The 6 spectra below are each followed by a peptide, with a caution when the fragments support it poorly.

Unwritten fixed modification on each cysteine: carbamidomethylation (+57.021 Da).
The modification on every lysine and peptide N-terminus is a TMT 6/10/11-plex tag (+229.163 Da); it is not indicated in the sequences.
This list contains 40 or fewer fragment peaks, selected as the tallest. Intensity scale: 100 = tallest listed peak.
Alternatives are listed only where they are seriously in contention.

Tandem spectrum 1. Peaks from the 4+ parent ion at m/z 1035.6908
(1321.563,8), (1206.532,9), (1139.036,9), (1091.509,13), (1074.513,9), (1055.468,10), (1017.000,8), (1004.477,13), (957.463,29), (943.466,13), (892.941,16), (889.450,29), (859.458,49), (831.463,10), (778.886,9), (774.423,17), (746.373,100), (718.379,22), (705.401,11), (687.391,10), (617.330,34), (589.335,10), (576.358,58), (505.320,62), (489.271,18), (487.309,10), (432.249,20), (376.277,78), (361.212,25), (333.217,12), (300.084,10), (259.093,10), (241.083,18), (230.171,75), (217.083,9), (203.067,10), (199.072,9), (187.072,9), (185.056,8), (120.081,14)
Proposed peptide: MAGQEIPEEGREVEEFSEEEDADDSDDS(+79.97)EAEK
ID confidence: secure
Fragment matches: 120.081 [imm(F)], 185.056 [int(DS-H2O)], 187.072 [int(EG)], 199.072 [int(SE-H2O)], 203.067 [int(DS)], 217.083 [int(SE)], 230.171 [intact tag], 241.083 [int(EE-H2O)], 259.093 [int(EE)], 333.217 [a1], 361.212 [b1], 376.277 [y1], 432.249 [b2], 487.309 [y2-H2O], 489.271 [b3], 505.320 [y2], 576.358 [y3], 589.335 [a4], 617.330 [b4], 687.391 [y4-H2O], 705.401 [y4], 718.379 [a5], 746.373 [b5], 774.423 [y5-H3PO4], 778.886 [b12++], 831.463 [a6], 859.458 [b6], 889.450 [y6-H3PO4], 892.941 [b14++], 957.463 [b15++], 1004.477 [y7-H3PO4], 1074.513 [b17++], 1091.509 [y8-H3PO4], 1139.036 [b18++], 1206.532 [y9-H3PO4], 1321.563 [y10-H3PO4]

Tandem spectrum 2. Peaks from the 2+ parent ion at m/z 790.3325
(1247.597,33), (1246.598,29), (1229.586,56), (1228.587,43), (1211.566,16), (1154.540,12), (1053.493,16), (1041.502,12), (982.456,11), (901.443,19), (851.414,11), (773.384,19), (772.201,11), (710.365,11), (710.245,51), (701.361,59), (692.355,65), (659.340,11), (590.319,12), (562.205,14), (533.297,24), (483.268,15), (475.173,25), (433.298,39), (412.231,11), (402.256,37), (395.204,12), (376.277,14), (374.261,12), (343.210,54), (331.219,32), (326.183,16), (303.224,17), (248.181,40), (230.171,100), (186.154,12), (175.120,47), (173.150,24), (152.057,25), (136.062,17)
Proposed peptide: TAMGS(+79.97)NQAS(+79.97)PAR
ID confidence: secure
Fragment matches: 175.120 [y1], 230.171 [intact tag], 303.224 [a1], 326.183 [y3-NH3], 331.219 [b1], 343.210 [y3], 374.261 [a2], 402.256 [b2], 412.231 [y4-H3PO4], 483.268 [y5-H3PO4], 533.297 [b3], 590.319 [b4], 659.340 [b5-H3PO4], 773.384 [b6-H3PO4], 901.443 [b7-H3PO4]

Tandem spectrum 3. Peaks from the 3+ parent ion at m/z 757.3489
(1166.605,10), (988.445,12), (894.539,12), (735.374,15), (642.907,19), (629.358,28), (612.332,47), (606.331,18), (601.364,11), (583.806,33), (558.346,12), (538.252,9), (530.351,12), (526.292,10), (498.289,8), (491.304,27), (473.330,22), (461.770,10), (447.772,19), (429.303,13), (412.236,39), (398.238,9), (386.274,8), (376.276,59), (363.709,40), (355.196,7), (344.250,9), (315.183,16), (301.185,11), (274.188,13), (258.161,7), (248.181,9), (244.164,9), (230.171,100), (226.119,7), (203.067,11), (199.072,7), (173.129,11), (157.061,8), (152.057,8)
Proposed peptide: RENPPVEDSS(+79.97)DEDDK
ID confidence: uncertain
Other possibilities: RENPPVEDS(+79.97)SDEDDK, uncertain
The peaks do not settle the modification site.
Fragment matches under the best match: 203.067 [int(DS)], 230.171 [intact tag], 258.161 [b2++], 315.183 [b3++], 355.196 [b4-NH3++], 363.709 [b4++], 376.276 [y1], 386.274 [b1], 412.236 [b5++], 461.770 [b6++], 491.304 [y2], 498.289 [b2-NH3], 526.292 [b7++], 538.252 [int(PPVED)], 583.806 [b8++], 601.364 [a3], 606.331 [y3], 612.332 [b3-NH3], 629.358 [b3], 735.374 [y4], 1166.605 [b8]

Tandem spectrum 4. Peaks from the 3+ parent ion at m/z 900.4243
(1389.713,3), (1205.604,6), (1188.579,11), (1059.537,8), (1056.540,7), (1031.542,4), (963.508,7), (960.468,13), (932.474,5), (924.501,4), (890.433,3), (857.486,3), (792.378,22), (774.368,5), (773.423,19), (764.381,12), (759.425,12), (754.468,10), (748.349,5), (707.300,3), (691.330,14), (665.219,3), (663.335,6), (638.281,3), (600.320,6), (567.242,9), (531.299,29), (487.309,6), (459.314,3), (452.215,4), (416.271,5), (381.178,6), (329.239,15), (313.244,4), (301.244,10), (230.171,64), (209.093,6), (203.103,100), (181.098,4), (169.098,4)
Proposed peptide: VSDCTPAVEKPVS(+79.97)DADASEPS
ID confidence: probable
Other possibilities: VSDCTPAVEKPVSDADAS(+79.97)EPS, outside chance
The peaks do not settle the modification site.
Fragment matches under the best match: 169.098 [int(PA)], 203.103 [y2], 230.171 [intact tag], 301.244 [a1], 329.239 [b1], 416.271 [b2], 459.314 [int(EK-CO)], 487.309 [int(EK)], 531.299 [b3], 663.335 [a4], 665.219 [int(PVS(+79.97)DAD)], 691.330 [b4], 754.468 [int(PAVEK)], 764.381 [a5], 773.423 [b10++], 774.368 [b5-H2O], 792.378 [b5], 932.474 [a7], 960.468 [b7], 963.508 [b14-H3PO4++], 1031.542 [a8], 1056.540 [b16-H3PO4++], 1059.537 [b8], 1188.579 [b9]

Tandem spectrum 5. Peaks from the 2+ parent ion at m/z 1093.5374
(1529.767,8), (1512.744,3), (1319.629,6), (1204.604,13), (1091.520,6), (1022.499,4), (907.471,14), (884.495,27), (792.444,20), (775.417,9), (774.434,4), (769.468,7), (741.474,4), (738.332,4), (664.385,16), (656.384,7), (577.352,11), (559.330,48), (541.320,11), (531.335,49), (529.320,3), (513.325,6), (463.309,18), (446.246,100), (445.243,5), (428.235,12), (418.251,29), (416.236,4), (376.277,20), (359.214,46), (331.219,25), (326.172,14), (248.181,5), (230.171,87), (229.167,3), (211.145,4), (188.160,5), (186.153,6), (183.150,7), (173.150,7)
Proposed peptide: ESLPLDLS(+79.97)DDQSNSK
ID confidence: secure
Fragment matches: 183.150 [int(LP-CO)], 211.145 [int(LP)], 230.171 [intact tag], 326.172 [int(PLD)], 331.219 [a1], 359.214 [b1], 376.277 [y1], 418.251 [a2], 428.235 [b2-H2O], 446.246 [b2], 463.309 [y2], 531.335 [a3], 541.320 [b3-H2O], 559.330 [b3], 577.352 [y3], 656.384 [b4], 664.385 [y4], 741.474 [a5], 769.468 [b5], 774.434 [y5-H2O], 775.417 [y5-NH3], 792.444 [y5], 884.495 [b6], 907.471 [y6], 1022.499 [y7], 1091.520 [y8-H3PO4], 1204.604 [y9-H3PO4], 1319.629 [y10-H3PO4], 1529.767 [y12-H3PO4]

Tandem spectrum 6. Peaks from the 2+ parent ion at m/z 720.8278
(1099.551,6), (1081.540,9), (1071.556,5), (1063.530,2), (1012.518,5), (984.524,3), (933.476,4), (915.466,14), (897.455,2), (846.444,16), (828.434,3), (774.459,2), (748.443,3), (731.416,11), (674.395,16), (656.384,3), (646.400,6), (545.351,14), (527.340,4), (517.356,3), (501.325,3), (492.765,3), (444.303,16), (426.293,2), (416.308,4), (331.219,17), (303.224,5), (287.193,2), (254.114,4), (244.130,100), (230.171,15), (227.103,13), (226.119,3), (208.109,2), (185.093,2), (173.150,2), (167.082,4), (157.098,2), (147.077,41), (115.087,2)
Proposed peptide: TLTEGDSPS(+79.97)PQ
ID confidence: favoured
Other possibilities: TLTEGDS(+79.97)PSPQ, outside chance
The peaks do not settle the modification site.
Fragment matches under the best match: 147.077 [y1], 157.098 [int(SP-CO)], 167.082 [int(SP-H2O)], 185.093 [int(SP)], 226.119 [y2-H2O], 227.103 [y2-NH3], 230.171 [intact tag], 244.130 [y2], 303.224 [a1], 331.219 [b1], 416.308 [a2], 426.293 [b2-H2O], 444.303 [b2], 517.356 [a3], 527.340 [b3-H2O], 545.351 [b3], 646.400 [a4], 656.384 [b4-H2O], 674.395 [b4], 731.416 [b5], 828.434 [b6-H2O], 846.444 [b6], 915.466 [b7-H2O], 933.476 [b7], 1012.518 [b8-H2O], 1099.551 [b9-H3PO4]

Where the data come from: Species of origin: Mus musculus. The study examines signaling changes underlying beta-cell dysfunction in obese diabetic db/db mice and their recovery toward a normal phenotype when moved from a hyperglycemic to a euglycemic environment. Pancreatic islets from db/db and wild-type mice were profiled by TMT-based quantitative phosphoproteomics and sialylated N-glycopeptide proteomics.